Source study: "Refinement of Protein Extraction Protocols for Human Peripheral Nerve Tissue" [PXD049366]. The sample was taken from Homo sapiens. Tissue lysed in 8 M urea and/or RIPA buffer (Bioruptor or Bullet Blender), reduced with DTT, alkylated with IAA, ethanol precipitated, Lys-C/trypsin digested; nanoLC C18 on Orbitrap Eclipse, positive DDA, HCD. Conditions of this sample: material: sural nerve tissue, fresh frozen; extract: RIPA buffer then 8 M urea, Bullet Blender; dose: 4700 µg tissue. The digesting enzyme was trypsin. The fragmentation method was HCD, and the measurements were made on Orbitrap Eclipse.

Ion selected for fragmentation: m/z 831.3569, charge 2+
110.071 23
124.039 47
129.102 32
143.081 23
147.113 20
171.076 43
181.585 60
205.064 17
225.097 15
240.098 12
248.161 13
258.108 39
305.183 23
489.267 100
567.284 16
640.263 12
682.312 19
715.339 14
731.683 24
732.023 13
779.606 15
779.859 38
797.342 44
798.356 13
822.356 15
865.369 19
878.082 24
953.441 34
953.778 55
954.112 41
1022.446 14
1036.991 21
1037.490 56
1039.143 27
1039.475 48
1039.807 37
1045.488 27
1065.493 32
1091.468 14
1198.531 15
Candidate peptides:
1. HSQTIDDPQC(triox)PSGTK - highly likely
Mods: trioxidation on C10
Molecular formula: C65H104N20O29S
Mass error: -0.4 ppm
Matched intensity: 32%
Cleavages seen: 9 of 14
Source protein: Collagen alpha-1(IV) chain (COL4A1, P02462)
Annotation: 489.267 = y5+, 797.342 = b7+, 129.102 = y1-H2O+, 305.183 = y3+, 110.071 = immonium H, 147.113 = y1+, 865.369 = y8+, 682.312 = b6+, 567.284 = b5+, 225.097 = b2+, 822.356 = p-H2O++, 1022.446 = b9+, 248.161 = y2+, 640.263 = y6+